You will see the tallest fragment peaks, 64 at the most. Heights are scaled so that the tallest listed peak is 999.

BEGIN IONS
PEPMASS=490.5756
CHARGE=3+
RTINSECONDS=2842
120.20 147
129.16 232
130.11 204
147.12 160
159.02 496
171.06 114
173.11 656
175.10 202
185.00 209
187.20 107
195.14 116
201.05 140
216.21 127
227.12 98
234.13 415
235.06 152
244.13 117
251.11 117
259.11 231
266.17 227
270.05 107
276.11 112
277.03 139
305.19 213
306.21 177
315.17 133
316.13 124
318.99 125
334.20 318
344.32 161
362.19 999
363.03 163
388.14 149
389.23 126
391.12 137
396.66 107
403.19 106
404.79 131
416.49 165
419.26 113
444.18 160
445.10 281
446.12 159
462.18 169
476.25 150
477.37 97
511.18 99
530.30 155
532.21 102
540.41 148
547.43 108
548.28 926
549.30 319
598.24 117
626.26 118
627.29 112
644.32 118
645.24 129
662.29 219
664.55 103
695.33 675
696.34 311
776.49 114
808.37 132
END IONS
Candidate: SIQM[Oxidation]EGLFWGASK (secure)
Modifications: oxidation on M4
Elemental formula: C66H100N16O20S
Calculated mass: 1468.7021 Da
Error: +2.0 ppm
Share of listed intensity explained: 50%
Cleavages seen: 9 of 12
Observed mass: 1468.705 Da
Assigned peaks: 120.20 imm. F; 147.12 y1; 159.02 imm. W; 173.11 a2; 201.05 b2; 234.13 y2; 305.19 y3; 362.19 y4; 363.03 y4 M+1; 388.14 b7^2; 404.79 y7^2; 476.25 b4; 530.30 y5-18; 548.28 y5; 549.30 y5 M+1; 662.29 b6; 695.33 y6; 696.34 y6 M+1; 808.37 y7

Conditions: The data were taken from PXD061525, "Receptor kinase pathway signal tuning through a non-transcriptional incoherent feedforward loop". The biological source of the sample is Arabidopsis thaliana. The sample: treatment: CLE45 peptide; material: roots; dose: 20 nM; time: 3 h treatment; extract: anti-GFP immunoprecipitate, gel lane 15-250 kDa. Protease for the digest: trypsin. MS used: Orbitrap Fusion. Expect fragment mass errors of up to 0.5 m/z.